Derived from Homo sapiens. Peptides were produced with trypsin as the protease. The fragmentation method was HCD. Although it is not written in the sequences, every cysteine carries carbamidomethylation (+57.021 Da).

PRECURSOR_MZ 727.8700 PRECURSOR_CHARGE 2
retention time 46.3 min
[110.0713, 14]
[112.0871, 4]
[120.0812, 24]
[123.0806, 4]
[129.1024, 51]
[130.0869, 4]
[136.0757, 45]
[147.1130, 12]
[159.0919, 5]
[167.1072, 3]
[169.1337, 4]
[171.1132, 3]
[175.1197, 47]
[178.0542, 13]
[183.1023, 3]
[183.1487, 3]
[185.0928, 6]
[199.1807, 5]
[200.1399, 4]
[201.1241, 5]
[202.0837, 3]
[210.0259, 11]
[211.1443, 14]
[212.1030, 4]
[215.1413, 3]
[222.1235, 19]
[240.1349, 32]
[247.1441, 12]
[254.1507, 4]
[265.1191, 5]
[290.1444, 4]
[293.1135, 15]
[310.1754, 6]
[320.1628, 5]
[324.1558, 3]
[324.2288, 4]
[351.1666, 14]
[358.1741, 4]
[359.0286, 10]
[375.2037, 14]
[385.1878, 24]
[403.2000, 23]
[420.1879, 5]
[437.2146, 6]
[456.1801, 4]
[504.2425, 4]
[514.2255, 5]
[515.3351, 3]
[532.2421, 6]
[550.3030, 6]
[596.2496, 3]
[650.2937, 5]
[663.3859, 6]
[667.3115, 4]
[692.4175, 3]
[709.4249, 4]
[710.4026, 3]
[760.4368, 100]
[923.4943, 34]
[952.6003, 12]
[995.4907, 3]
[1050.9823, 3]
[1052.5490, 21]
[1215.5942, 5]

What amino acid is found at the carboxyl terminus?
The residue is arginine (R).

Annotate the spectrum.
y1 +R at 175.12, y2 +D at 290.14, y3 +F at 437.21, y4 +I at 550.30, y5 +L at 663.39, y6 +P at 760.44, y7 +Y at 923.49, y8 +E at 1052.55, y9 +Y at 1215.59, b2 +(-17.03)-QK at 240.13, b3 +Y at 403.20, b4 +E at 532.24, y3-NH3 at 420.19, b2-H2O at 222.12, b3-H2O at 385.19, b4-H2O at 514.23, a3 at 375.20, int. PL-CO at 183.15, int. PL at 211.14, int. YE-CO at 265.12, int. YE at 293.11, int. PLI at 324.23, int. YEY at 456.18, imm(R-NH3) at 112.09, imm(F) at 120.08, imm(Y) at 136.08

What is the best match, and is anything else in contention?
(-17.03)-QKYEYPLIFDR (confident)

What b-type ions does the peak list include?
b2, b3 and b4.

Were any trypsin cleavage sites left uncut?
Missed cleavages: 1; C-terminal to K2.

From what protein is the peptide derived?
WD repeat-containing protein 64 (WDR64, B1ANS9), residues 942 to 952.